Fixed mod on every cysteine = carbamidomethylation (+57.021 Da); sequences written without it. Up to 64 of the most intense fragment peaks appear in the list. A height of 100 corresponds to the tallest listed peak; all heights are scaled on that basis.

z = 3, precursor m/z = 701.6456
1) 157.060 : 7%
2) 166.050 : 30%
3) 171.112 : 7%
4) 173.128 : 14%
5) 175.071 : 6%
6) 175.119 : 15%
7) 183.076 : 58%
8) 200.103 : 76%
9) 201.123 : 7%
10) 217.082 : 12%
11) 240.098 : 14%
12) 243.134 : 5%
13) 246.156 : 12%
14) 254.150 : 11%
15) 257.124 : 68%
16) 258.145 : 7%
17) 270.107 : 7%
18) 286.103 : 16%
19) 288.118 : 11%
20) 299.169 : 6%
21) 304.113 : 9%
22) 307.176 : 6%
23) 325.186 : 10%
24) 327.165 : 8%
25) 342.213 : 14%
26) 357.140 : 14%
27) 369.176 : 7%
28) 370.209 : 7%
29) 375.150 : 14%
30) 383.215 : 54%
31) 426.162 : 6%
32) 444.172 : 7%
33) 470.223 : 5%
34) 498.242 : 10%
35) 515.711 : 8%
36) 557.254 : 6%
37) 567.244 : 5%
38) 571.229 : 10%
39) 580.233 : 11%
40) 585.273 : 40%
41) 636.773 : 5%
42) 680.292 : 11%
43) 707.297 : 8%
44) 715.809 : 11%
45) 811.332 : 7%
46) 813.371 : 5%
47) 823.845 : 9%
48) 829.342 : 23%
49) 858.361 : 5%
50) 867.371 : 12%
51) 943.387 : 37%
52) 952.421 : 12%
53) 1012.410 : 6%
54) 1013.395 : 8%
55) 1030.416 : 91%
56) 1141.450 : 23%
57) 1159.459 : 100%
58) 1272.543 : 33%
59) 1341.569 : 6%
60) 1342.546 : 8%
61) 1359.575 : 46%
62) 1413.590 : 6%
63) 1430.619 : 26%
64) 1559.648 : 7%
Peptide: AQGLSSEASIESNEDSDHAR
Posterior probability: 99%
Mods: none
Chemical formula: C82H131N27O38
Calculated mass: 2101.9148 Da
Error: +0.1 ppm
Matched intensity: 90%
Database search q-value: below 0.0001
Species: Mus musculus
Precursor neutral mass: 2101.915 Da
Order not shown by the fragments: A1-Q2, E14-D15
Peak annotations: 1159.459 y10, 1030.416 y9, 200.103 b2, 257.124 b3, 183.076 b2-NH3, 383.215 y3, 1359.575 y12, 585.273 y5, 943.387 y8, 1272.543 y11, 1430.619 y13, 1141.450 y10-H2O, 829.342 y7, 286.103 internal-SSE-H2O, 175.119 y1, 375.150 internal-SSEA, 173.128 internal-LS-CO, 342.213 a4, 240.098 b3-NH3, 246.156 y2, 952.421 y18++, 867.371 y16++, 217.082 internal-SE, 288.118 internal-SEA, 580.233 y10++, 680.292 y12++, 715.809 y13++, 498.242 y4, 571.229 y10-H2O++, 304.113 internal-SSE, 823.845 y15++, 515.711 y9++, 707.297 y13-NH3++, 1013.395 y9-NH3, 1342.546 y12-NH3, 811.332 y7-H2O, 171.112 internal-GL, 370.209 b4, 1559.648 y14, 270.107 internal-SEA-H2O, 201.123 internal-LS, 258.145 internal-GLS, 157.060 internal-SS-H2O, 1341.569 y12-H2O, 1012.410 y9-H2O, 299.169 internal-QGL, 175.071 internal-SS, 1413.590 y13-NH3, 813.371 b9-H2O, 858.361 y16-H2O++, 243.134 internal-IE, 636.773 y11++

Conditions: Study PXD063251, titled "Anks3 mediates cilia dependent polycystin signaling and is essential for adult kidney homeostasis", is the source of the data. Organism of origin: Mus musculus. Recorded for this sample: strain: Pkd1 flox/flox; Pax8rtTA; TetOCre; material: primary kidney cell culture; extract: anti-Anks3 immunoprecipitate, 75 kDa gel band. Proteins were subjected to digestion with trypsin. MS/MS acquired on Q Exactive Plus.